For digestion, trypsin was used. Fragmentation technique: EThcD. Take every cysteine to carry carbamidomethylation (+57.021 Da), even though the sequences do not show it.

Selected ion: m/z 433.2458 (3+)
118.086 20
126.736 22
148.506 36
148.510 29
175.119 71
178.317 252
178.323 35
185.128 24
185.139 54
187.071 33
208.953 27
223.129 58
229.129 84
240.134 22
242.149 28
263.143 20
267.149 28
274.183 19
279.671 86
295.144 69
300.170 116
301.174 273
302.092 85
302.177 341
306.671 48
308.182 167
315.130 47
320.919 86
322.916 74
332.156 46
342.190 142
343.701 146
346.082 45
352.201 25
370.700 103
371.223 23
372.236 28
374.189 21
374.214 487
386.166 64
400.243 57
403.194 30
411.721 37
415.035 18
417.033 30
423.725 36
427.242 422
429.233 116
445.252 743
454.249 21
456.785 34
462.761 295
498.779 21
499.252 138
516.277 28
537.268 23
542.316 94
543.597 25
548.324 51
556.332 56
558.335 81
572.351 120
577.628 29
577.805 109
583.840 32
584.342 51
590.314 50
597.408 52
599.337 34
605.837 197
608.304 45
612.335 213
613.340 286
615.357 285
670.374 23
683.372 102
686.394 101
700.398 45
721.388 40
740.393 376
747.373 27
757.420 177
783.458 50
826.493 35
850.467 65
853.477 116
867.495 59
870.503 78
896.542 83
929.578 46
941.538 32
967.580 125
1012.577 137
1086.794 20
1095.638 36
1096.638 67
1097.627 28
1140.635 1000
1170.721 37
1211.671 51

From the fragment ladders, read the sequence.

For precursor m/z 433.2458 and charge 3+: neutral mass 1296.716 Da.

y ladder from the C-terminus, baseline water + proton = 19.018:
y1 175.119: +156.101 = R
y3 374.214: +199.095 = a gap that may be A + Q (this step gives no order)
y4 445.252: +71.038 = A
y5 558.335: +113.083 = L/I
y6 615.357: +57.022 = G
y7 686.394: +71.037 = A
The whole peptide (MH+) lies 611.33 above the last y ion, matching an unassigned stretch

b fragments, read from the N-terminus, starting with one proton (1.007):
b? 187.071: +186.064 = a gap that may be W, or A + D, or E + G (this step gives no order)
b? 315.130: +128.059 = Q
b? 386.166: +71.036 = A
b? 499.252: +113.086 = L/I
b? 612.335: +113.083 = L/I
b? 683.372: +71.037 = A
b? 740.393: +57.021 = G
b? 853.477: +113.084 = L/I

Putting the steps together: [gap 186.064]QALLAGLA[gap 199.095]R. This is not a full sequence. Leu and Ile weigh the same, so both are written L.

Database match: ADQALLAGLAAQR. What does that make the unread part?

The gap of 186.064 is AD, calculated 186.064.
The gap of 199.095 is AQ, calculated 199.096.
Total: 1296.715 Da calculated, 1296.716 Da from the precursor.

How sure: 0.99
Annotated peaks: 175.12 y(1) | 185.13 int(AL) | 187.07 b(2) | 223.13 y(4)^2 | 242.15 int(LAG) | 279.67 y(5)^2 | 300.17 z(6)^2 | 308.18 y(6)^2 | 315.13 b(3) | 332.16 c(3) | 343.70 y(7)^2 | 371.22 y(11)^3 | 374.21 y(3) | 386.17 b(4) | 400.24 y(8)^2 | 403.19 c(4) | 427.24 precursor-18^3 | 429.23 z(4) | 445.25 y(4) | 456.79 y(9)^2 | 499.25 b(5) | 516.28 c(5) | 542.32 z(5) | 548.32 z(11)^2 | 556.33 y(11)^2 | 558.34 y(5) | 584.34 a(6) | 599.34 z(6) | 605.84 z(12)^2 | 612.34 b(6) | 615.36 y(6) | 670.37 z(7) | 683.37 b(7) | 686.39 y(7) | 700.40 c(7) | 740.39 b(8) | 757.42 c(8) | 783.46 z(8) | 853.48 b(9) | 870.50 c(9) | 896.54 z(9) | 941.54 c(10) | 967.58 z(10) | 1012.58 c(11) | 1095.64 z(11) | 1140.64 c(12) | 1211.67 z(12)+1